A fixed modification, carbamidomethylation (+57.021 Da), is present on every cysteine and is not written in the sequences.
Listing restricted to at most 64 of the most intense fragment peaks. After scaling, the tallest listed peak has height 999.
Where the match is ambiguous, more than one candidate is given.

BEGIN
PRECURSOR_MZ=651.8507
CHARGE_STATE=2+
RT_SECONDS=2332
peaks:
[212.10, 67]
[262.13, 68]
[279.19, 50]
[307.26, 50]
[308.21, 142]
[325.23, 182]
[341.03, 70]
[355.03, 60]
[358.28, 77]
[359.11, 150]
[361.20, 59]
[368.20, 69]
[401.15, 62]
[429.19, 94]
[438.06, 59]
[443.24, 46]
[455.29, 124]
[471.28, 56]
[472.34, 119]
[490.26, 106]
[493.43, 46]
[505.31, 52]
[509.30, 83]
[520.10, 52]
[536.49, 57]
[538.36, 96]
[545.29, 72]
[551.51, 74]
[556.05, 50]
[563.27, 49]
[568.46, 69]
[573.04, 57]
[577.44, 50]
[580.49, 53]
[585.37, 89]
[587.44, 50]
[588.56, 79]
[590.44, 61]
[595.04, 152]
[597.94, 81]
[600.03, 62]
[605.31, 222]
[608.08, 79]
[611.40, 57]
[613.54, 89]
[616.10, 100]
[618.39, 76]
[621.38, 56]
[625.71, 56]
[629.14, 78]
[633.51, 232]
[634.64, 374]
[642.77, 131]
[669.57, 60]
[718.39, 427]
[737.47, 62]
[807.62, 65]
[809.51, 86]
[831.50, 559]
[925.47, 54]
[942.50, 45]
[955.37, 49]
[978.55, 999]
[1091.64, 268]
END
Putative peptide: NPLFLLDEVDK [0.99]
Chemical formula: C60H95N13O19
Precursor error: +0.1 ppm
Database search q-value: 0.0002
Neutral mass: 1301.687 Da
Residues whose order the peaks leave open: D10-K11
Fragment matches:
b(2): 212.10
y(2): 262.13
b(3)-H2O: 307.26
b(3)-NH3: 308.21
b(3): 325.23
y(3): 361.20
b(4)-NH3: 455.29
b(4): 472.34
y(4): 490.26
b(5): 585.37
y(10)²⁺: 595.04
y(5): 605.31
parent-H2O²⁺: 642.77
y(6): 718.39
y(7): 831.50
b(8)-NH3: 925.47
b(8): 942.50
y(8): 978.55
y(9): 1091.64

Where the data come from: Conditions of this sample: run type: fraction series; organism: Candidatus Nanohaloarchaeum antarcticus with Halorubrum lacusprofundi (enrichment co-culture); material: cells (whole cell protein extract); extract: SDS-PAGE gel slice, in-gel trypsin digest; fraction: gel slice 95-175 kDa. Protein cleavage by trypsin. The experiment used Orbitrap Fusion Lumos as its mass spectrometer. Low-resolution MS/MS; allow 0.5 m/z on fragment masses.